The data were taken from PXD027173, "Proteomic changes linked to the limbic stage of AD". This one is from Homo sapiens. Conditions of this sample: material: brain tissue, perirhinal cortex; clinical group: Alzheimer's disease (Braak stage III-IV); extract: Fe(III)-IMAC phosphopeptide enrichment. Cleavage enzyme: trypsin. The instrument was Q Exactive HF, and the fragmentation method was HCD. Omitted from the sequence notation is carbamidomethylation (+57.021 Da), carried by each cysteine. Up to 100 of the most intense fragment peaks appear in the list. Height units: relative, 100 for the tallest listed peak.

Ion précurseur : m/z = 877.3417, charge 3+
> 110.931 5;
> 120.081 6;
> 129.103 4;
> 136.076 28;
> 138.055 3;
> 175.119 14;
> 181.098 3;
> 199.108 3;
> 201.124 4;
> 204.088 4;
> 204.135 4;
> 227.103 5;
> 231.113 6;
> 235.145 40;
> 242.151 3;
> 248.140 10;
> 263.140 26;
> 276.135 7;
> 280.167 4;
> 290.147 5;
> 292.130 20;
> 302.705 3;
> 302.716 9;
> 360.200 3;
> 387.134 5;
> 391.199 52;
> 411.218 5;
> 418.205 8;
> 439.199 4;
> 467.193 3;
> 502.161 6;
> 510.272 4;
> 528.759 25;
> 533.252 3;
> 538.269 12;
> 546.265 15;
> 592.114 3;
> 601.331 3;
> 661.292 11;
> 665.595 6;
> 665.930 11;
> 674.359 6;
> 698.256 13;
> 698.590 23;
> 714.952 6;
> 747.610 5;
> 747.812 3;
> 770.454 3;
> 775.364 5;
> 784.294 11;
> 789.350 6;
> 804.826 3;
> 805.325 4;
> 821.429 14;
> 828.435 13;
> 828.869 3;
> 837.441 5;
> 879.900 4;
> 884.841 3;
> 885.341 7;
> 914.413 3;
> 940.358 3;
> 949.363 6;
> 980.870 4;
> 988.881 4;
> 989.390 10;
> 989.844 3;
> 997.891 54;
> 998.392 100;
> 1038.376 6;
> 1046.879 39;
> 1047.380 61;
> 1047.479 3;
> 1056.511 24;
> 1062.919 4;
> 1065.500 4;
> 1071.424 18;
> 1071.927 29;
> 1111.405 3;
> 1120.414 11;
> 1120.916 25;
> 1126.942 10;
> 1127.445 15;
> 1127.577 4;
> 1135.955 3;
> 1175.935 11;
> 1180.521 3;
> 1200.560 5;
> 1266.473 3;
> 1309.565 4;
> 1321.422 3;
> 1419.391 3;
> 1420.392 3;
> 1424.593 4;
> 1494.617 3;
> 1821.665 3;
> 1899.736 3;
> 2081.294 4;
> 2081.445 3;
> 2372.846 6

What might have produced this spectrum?
1. VYQFPECDS(+79.97)DEDEDFKQQDR, 99%

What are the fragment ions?
120.081: immonium F; 136.076: immonium Y; 175.119: y1; 235.145: a2; 263.140: b2; 290.147: y2; 387.134: internal PEC; 391.199: b3; 411.218: y6^2; 418.205: y3; 439.199: internal YQF; 502.161: internal PECD; 510.272: a4; 533.252: y8^2; 538.269: b4; 546.265: y4; 674.359: y5; 804.826: y13-H3PO4^2; 805.325: y13-H3PO4^2 13C; 821.429: y6; 884.841: y14-H3PO4^2; 949.363: y15-H3PO4^2; 989.844: y15-NH3^2; 997.891: y16-H3PO4^2; 998.392: y16-H3PO4^2 13C; 1046.879: y16^2; 1047.380: y16^2 13C; 1047.479: y8-H2O; 1065.500: y8; 1071.424: y17-H3PO4^2; 1071.927: y17-H3PO4^2 13C; 1111.405: y17-H2O^2; 1120.414: y17^2; 1120.916: y17^2 13C; 1175.935: y18-NH3^2; 1180.521: y9; 1309.565: y10; 1424.593: y11

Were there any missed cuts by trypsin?
1, namely after K16.

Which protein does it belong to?
Septin-5 (SEPTIN5, Q99719), residues 217 to 236.